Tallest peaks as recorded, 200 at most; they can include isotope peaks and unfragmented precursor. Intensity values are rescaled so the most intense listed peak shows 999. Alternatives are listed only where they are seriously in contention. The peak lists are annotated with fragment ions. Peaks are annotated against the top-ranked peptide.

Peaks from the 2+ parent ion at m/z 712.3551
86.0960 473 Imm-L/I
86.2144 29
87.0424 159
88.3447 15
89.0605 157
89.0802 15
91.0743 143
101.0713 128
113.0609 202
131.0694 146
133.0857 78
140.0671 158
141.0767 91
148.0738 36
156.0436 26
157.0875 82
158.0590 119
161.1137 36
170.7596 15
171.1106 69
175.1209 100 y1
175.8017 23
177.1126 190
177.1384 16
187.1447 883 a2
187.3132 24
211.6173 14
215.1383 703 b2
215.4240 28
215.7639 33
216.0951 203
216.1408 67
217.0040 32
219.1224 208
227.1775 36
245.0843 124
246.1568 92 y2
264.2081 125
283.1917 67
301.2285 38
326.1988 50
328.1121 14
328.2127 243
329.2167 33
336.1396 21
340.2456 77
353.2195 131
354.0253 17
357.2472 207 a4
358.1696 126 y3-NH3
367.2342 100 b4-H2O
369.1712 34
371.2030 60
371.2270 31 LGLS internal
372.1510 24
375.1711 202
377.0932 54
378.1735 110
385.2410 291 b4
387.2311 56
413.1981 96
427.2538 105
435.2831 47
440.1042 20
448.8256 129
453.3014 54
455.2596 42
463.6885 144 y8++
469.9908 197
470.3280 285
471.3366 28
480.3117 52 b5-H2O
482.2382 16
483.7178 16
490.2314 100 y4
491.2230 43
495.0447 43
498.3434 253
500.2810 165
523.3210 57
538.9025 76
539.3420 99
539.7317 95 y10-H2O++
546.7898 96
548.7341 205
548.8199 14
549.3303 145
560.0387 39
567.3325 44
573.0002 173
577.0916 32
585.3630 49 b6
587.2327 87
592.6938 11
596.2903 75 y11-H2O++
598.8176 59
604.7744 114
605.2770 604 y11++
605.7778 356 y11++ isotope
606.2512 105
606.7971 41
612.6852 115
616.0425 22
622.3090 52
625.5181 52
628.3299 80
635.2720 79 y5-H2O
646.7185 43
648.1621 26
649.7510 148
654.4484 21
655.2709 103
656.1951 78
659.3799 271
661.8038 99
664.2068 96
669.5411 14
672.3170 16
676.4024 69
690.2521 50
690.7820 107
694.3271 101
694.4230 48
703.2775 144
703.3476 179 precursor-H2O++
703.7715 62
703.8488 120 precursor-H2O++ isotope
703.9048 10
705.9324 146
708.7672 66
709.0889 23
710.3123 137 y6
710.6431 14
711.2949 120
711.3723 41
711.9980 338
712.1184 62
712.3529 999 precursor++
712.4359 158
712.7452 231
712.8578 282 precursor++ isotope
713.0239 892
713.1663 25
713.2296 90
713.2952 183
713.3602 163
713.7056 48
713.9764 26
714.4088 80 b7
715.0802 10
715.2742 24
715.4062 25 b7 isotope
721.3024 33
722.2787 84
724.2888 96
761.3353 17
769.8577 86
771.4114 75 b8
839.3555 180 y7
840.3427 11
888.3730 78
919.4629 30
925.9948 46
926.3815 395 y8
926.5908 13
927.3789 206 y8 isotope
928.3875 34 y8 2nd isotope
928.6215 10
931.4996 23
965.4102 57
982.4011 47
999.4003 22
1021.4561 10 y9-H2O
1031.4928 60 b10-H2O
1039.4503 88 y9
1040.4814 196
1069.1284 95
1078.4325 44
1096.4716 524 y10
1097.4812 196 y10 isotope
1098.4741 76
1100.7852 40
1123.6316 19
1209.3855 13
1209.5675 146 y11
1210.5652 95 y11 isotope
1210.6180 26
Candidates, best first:
1. TLLGLSEGYDEAR - 0.99
Theoretical neutral mass: 1422.6991 Da
Precursor error: -2.4 ppm
Backbone bonds with an ion: 10 of 12
Order taken from the database: T1-L2, D10-E11

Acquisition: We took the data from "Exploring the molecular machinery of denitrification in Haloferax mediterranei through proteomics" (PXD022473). Biological source: Haloferax mediterranei ATCC 33500. The sample: strain: R-4 (ATCC 33500); material: membrane fraction (detergent micelles); genotype: wild type; treatment: anaerobic with 50 mM nitrate (denitrifying); time: 6 days anaerobic incubation; medium: 20% salt water with 0.5% yeast extract; extract: Triton X-100 solubilised membrane proteins; method: reversed-phase peptide LC, positive ESI QTOF, Auto MS/MS. Protease for the digest: trypsin. Precursors were fragmented using CID.